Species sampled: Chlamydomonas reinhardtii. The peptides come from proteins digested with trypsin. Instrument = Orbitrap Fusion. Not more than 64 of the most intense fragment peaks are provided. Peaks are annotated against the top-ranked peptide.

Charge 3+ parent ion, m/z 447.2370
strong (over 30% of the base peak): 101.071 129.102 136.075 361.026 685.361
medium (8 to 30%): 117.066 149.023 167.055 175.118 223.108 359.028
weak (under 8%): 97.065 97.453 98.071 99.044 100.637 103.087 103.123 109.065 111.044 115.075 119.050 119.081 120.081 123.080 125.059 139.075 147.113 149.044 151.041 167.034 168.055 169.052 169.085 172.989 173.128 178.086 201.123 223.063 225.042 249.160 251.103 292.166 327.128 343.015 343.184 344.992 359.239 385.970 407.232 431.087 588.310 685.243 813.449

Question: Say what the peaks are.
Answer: y1 +R at 175.118, y3 +LA at 359.239, y6 +GGD at 588.310, y7 +P at 685.361, y7^2 at 343.184, y8 +K at 813.449, y8^2 at 407.232, b2 +YS at 251.103, a2 at 223.108, internal-PGGD at 327.128, Imm-Y at 136.075

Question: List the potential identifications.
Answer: YSLYKPGGDLAR (almost certain, 99%)

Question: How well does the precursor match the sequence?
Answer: Error -3.0 ppm vs. calculated m/z 447.2383.

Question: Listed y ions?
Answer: y1, y3, y6, y7 and y8.

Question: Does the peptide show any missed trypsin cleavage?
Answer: No missed cleavages.

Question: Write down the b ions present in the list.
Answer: b2.